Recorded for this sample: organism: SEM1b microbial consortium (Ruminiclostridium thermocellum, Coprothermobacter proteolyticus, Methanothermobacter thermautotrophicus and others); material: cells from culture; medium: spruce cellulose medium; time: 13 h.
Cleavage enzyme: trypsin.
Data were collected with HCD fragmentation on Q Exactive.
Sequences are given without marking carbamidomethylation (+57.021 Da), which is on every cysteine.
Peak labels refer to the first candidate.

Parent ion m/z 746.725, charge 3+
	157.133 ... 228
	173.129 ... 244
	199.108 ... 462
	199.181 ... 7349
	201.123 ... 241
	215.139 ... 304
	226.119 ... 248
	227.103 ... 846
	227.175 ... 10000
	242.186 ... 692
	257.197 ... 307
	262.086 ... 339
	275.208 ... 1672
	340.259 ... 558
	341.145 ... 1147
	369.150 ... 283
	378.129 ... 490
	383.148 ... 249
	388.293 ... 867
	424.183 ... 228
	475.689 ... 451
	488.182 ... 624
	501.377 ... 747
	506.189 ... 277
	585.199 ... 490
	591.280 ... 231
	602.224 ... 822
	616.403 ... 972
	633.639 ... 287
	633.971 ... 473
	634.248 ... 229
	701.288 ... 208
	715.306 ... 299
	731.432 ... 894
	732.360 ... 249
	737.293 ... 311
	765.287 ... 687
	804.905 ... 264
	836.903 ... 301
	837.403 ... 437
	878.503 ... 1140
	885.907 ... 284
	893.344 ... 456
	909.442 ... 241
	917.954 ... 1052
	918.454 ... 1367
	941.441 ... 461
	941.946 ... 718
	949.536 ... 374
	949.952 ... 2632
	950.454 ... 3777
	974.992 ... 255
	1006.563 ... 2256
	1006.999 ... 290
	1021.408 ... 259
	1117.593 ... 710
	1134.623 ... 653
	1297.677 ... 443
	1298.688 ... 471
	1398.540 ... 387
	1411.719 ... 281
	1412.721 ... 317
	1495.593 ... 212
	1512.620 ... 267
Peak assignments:
y2+ +KK 275.208
y3+ +L 388.293
y4+ +I 501.377
y5+ +D 616.403
y6+ +D 731.432
y7+ +F 878.503
y8+ +A 949.536
y9+ +G 1006.563
y10+ +Q 1134.623
y11+ +Y 1297.677
y12+ +N 1411.719
y14++ +NM(ox) 836.903
y16++ +PE 949.952
y16+++ 633.639
b2+ +IL 227.175
b3+ +I 340.259
y2-H2O+ 257.197
y10-NH3+ 1117.593
y14-CH4SO++ 804.905
y16-CH4SO++ 917.954
y16-NH3++ 941.441
a2+ 199.181
PE-CO internal 199.108
PE internal 227.103
LK internal 242.186
NM(ox) internal 262.086
PEN internal 341.145
FDD internal 378.129
PENM(ox) internal 488.182
PENM(ox)N internal 602.224
PENM(ox)NY internal 765.287
y16+++ M+1 633.971
y14++ M+1 837.403
y16-CH4SO++ M+1 918.454
y16-NH3++ M+1 941.946
y16++ M+1 950.454
y11+ M+1 1298.688
y12+ M+1 1412.721
Proposed peptide: ILIPENM(ox)NYQGAFDDILKK
Conf.: 0.99
PTMs: oxidation on M7; Theoretical neutral mass: 2237.1402 Da; Bond coverage: 14 of 18; Protein: DUF4956 domain-containing protein (Cthe_0730, A3DDD6); Neutral mass: 2237.153 Da; Residues the ladder does not order: P4-E5, N6-M7